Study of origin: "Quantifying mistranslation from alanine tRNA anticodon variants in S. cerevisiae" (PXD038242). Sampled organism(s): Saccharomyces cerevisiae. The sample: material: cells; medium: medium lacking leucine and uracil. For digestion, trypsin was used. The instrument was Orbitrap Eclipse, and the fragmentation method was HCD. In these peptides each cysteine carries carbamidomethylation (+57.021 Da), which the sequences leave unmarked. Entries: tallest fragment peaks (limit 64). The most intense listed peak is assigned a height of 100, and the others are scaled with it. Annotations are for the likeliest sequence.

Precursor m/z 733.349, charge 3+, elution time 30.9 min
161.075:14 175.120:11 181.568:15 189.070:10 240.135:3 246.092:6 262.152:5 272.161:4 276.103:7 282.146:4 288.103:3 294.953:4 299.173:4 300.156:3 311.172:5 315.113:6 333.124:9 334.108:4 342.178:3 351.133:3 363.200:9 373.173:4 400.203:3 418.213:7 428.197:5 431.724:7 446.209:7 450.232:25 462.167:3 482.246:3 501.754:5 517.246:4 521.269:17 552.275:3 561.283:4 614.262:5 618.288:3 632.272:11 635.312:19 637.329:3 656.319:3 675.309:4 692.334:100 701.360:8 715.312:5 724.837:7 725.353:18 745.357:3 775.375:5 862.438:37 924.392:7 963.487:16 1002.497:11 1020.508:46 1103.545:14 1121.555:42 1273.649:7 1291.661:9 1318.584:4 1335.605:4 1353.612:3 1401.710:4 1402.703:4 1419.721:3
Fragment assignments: 175.12 = y(1) +R; 262.15 = y(2) +S; 363.20 = y(3) +T; 450.23 = y(4) +S; 521.27 = y(5) +A; 635.31 = y(6) +N; 692.33 = y(7) +G; 862.44 = y(8) +K[Acetyl]; 431.72 = y(8)(2+); 963.49 = y(9) +T; 482.25 = y(9)(2+); 1020.51 = y(10) +G; 1121.56 = y(11) +T; 561.28 = y(11)(2+); 1291.66 = y(12) +K[Acetyl]; 1419.72 = y(13) +Q; 189.07 = b(2) +GM; 246.09 = b(3) +G; 333.12 = b(4) +S; 446.21 = b(5) +I; 632.27 = b(7) +DA; 618.29 = y(6)-NH3; 675.31 = y(7)-NH3; 1002.50 = y(10)-H2O; 501.75 = y(10)-H2O(2+); 1103.55 = y(11)-H2O; 552.28 = y(11)-H2O(2+); 1273.65 = y(12)-H2O; 637.33 = y(12)-H2O(2+); 1401.71 = y(13)-H2O; 1402.70 = y(13)-NH3; 701.36 = y(13)-H2O(2+); 775.38 = y(14)-NH3(2+); 315.11 = b(4)-H2O; 428.20 = b(5)-H2O; 614.26 = b(7)-H2O; 715.31 = b(8)-CH4SO; 1318.58 = b(13)-H2O; 161.08 = a(2); 418.21 = a(5); 272.16 = int. K[Acetyl]T; 276.10 = int. M[Oxidation]Q; 299.17 = int. QK[Acetyl]; 300.16 = int. IDA; 334.11 = int. DAM[Oxidation]; 342.18 = int. K[Acetyl]GN; 373.17 = int. GSID; 462.17 = int. DAM[Oxidation]Q; 517.25 = int. AM[Oxidation]QK[Acetyl]
Rank 1: GMGSIDAM[Oxidation]QK[Acetyl]TGTK[Acetyl]GNASTSR
Estimated probability: 0.90
PTMs: oxidation on M8, acetylation on K10 and acetylation on K14
Chemical formula: C86H148N28O35S2
Calculated monoisotopic mass: 2197.0103 Da
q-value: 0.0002
Neutral mass: 2197.025 Da
Order not shown by the fragments: G1-M2, D6-A7